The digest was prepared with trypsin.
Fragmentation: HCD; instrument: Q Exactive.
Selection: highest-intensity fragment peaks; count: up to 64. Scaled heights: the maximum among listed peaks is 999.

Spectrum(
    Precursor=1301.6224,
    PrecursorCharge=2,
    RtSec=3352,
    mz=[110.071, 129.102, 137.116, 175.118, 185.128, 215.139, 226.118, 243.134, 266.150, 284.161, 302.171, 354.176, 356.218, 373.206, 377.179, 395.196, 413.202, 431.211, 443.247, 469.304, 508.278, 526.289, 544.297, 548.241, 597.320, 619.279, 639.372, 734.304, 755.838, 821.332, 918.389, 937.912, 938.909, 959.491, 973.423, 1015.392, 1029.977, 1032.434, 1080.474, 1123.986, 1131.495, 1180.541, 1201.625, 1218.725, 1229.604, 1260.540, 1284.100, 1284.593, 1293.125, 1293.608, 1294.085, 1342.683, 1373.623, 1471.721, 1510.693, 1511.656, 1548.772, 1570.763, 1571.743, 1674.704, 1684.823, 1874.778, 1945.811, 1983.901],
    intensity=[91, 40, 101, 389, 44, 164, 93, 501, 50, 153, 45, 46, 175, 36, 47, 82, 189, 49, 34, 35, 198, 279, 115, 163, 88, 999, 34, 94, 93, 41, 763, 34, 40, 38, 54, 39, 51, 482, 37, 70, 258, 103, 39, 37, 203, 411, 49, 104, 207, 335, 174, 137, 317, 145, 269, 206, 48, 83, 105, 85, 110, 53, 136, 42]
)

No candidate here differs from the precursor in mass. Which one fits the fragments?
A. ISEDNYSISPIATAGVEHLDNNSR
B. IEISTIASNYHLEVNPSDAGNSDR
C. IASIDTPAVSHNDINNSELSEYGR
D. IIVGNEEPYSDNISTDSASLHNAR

Option B. Matched b and y ions: 1 for A, 25 for B, 5 for C and 1 for D.

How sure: very high
Peaks accounted for: 619.279 -> y(6), 918.389 -> y(9), 243.134 -> b(2), 1032.434 -> y(10), 1260.540 -> y(12), 175.118 -> y(1), 1373.623 -> y(13), 526.289 -> b(5)-H2O, 1510.693 -> y(14), 1131.495 -> y(11), 1293.125 -> prec-NH3^2, 1229.604 -> b(11), 356.218 -> b(3), 215.139 -> a(2), 548.241 -> y(5), 284.161 -> int IST-H2O, 1471.721 -> b(13), 1342.683 -> b(12), 544.297 -> b(5), 1684.823 -> b(15), 1180.541 -> y(22)^2, 734.304 -> y(7), 755.838 -> y(14)^2, 110.071 -> imm H, 973.423 -> y(18)^2, 1029.977 -> y(19)^2, 431.211 -> int EIST, 377.179 -> y(3), 302.171 -> int IST, 185.128 -> int IA, 821.332 -> y(8), 1201.625 -> a(11), 1015.392 -> y(10)-NH3, 373.206 -> int STIA, 937.912 -> y(17)^2, 639.372 -> b(6)-H2O, 443.247 -> b(4)